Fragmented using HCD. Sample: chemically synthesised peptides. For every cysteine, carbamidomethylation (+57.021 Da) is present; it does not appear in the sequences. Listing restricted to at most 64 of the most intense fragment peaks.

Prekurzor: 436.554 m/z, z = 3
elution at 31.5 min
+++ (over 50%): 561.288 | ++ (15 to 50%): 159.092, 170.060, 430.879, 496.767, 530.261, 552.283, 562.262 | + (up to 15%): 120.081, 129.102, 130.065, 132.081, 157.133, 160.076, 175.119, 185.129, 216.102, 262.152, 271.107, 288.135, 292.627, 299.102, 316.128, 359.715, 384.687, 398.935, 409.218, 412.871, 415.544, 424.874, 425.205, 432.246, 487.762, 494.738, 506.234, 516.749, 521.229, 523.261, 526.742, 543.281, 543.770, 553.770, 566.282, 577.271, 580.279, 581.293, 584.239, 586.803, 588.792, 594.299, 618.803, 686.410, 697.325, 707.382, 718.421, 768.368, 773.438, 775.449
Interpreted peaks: {"120.08": "immonium F", "157.13": "internal LA-CO", "159.09": "immonium W", "175.12": "y1", "185.13": "internal LA", "262.15": "y2", "288.14": "a2", "292.63": "b4-NH3++", "316.13": "b2", "384.69": "b6-NH3++", "409.22": "y3", "430.88": "precursor-NH3+++", "432.25": "y7++", "487.76": "y8-H2O++", "496.77": "y8++", "506.23": "y4-NH3", "523.26": "y4", "552.28": "y9-H2O++", "561.29": "y9++", "577.27": "y5-NH3", "594.30": "y5", "697.33": "b5-NH3", "707.38": "y6", "768.37": "b6-NH3"}
Top hit: WEERLANFSR
Certainty: 99%
Elemental formula: C58H86N18O17
Calculated mass: 1306.6418 Da
Matched intensity: 61%
Backbone bonds with an ion: 9 of 9
Observed mass: 1306.640 Da